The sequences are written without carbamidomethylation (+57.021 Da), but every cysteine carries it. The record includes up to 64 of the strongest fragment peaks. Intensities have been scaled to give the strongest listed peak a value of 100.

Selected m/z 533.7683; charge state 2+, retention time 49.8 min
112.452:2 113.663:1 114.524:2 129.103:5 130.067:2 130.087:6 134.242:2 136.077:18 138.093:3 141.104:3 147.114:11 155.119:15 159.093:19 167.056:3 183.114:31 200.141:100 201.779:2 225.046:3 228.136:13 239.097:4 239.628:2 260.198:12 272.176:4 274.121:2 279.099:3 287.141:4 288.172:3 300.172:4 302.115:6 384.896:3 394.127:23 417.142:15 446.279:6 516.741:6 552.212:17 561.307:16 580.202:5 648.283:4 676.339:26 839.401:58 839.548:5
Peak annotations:
y1+ 147.114
y2+ 260.198
y3+ 446.279
y4+ 561.307
y5+ 676.339
y6+ 839.401
b2+ 228.136
y1-H2O+ 129.103
y1-NH3+ 130.087
a2+ 200.141
internal WL-CO 272.176
internal DW-CO 274.121
internal YD 279.099
internal WL 300.172
internal DW 302.115
internal YDD 394.127
internal DDW 417.142
imm(Y) 136.077
imm(W) 159.093
Candidate: NLYDDWLK
Estimated confidence: 99%
Elemental formula: C50H71N11O15
Theoretical neutral mass: 1065.5131 Da
Share of listed intensity explained: 75%
Protein: Pre-mRNA-processing-splicing factor 8 (PRPF8, Q6P2Q9)

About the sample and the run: organism=Homo sapiens. Precursors were fragmented using HCD.